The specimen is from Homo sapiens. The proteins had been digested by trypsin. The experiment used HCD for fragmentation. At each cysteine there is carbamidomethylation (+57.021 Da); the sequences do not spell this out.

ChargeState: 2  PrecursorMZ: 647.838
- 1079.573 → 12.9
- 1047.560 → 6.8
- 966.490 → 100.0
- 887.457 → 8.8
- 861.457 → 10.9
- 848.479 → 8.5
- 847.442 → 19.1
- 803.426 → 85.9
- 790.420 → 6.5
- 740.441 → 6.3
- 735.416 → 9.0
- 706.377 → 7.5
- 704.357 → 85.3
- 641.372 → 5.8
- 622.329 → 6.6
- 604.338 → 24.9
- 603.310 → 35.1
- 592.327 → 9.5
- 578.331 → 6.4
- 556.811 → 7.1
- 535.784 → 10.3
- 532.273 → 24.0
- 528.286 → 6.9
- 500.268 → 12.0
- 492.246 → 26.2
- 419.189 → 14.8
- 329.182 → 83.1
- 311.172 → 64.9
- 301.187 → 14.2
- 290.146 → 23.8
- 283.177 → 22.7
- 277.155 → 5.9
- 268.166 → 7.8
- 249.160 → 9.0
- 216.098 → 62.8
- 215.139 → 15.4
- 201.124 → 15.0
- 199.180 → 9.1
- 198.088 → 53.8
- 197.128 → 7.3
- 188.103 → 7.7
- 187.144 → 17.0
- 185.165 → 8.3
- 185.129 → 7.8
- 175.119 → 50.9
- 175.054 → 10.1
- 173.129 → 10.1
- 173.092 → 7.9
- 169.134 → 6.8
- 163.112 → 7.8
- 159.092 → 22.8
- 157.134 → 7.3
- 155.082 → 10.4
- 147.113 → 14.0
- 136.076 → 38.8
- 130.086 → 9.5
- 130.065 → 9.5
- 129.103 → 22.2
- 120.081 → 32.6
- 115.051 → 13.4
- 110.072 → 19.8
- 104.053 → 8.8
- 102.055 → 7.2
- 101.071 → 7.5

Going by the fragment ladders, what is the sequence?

In neutral form, the 2+ precursor at m/z 647.838 has a mass of 1293.661 Da.

y series, C-terminal residue first, counted from water plus a proton (19.018):
y1 175.119: +156.101 = R
y2 290.146: +115.027 = D
y3 419.189: +129.043 = E
y4 532.273: +113.084 = L/I
y5 603.310: +71.037 = A
y6 704.357: +101.047 = T
y7 803.426: +99.069 = V
y8 966.490: +163.064 = Y
y9 1079.573: +113.083 = L/I
Between the last y ion and the whole peptide (MH+): 215.10 = a mass that would fit N + T, or Q + S

b ions in order from the N-terminus, measured from a proton (1.007):
b? 115.051: +114.044 = a mass that would fit N, or G + G
b? 216.098: +101.047 = T
b? 329.182: +113.084 = L/I
b? 492.246: +163.064 = Y

Reading, N- to C-terminus: (114.044 Da)TLYVTALEDR (unresolved stretches are given as masses). Each L may be isoleucine.

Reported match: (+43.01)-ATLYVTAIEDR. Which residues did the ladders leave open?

Gap 114.044 -> (+43.01)-A (114.043)
The peptide's calculated mass is 1293.656 Da.

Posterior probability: 0.99
Peak annotations:
- Imm-E, 102.055
- b1+, 115.051
- Imm-Y, 136.076
- internal TA-H2O, 155.082
- internal AI-CO, 157.134
- internal TA, 173.092
- internal VT-CO, 173.129
- y1+, 175.119
- internal AI, 185.129
- internal TL-CO, 187.144
- a2+, 188.103
- internal TL-H2O, 197.128
- b2-H2O+, 198.088
- internal VT, 201.124
- internal TL, 215.139
- b2+, 216.098
- internal LY-CO, 249.160
- internal LY, 277.155
- y2+, 290.146
- a3+, 301.187
- b3-H2O+, 311.172
- b3+, 329.182
- y3+, 419.189
- b4+, 492.246
- y4+, 532.273
- y5+, 603.310
- y6+, 704.357
- y7+, 803.426
- y8+, 966.490
- y9+, 1079.573